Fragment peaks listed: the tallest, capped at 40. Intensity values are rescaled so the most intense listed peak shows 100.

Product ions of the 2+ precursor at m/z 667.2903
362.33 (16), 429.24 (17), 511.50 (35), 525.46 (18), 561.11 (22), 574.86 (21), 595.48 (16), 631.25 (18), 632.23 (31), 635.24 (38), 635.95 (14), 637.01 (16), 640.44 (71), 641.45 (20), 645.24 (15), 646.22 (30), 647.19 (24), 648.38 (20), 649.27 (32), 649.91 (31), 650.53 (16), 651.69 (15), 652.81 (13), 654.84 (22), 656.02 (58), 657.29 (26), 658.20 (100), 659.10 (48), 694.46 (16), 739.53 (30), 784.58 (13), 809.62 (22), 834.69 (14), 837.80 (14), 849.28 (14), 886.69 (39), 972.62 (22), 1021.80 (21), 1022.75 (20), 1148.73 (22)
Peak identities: 658.20 precursor-H2O^2, 640.44 y5, 886.69 y7, 632.23 y10^2, 739.53 y6, 809.62 b7, 972.62 b8, 1148.73 y9, 641.45 y5 isotope, 525.46 y4, 362.33 y3, 694.46 b6, 595.48 b5
Likeliest peptide: ANDM[+15.9949]FVDYSQK (near certain)
Modifications: oxidation on M4 | Chemical formula: C57H84N14O21S | Monoisotopic mass: 1332.5656 Da | Bond coverage: 7 of 10 | Measured neutral mass: 1332.566 Da | Residues the ladder does not order: D3-M4, S9-K11

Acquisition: Biological source: Selaginella moellendorffii. Conditions of this sample: run type: fraction series; material: green tissue; extract: native protein extract, size exclusion chromatography; fraction: SEC fraction 20. Peptides were produced with trypsin as the protease. The instrument used was Orbitrap Fusion Lumos. Fragment m/z values are accurate only to about 0.5.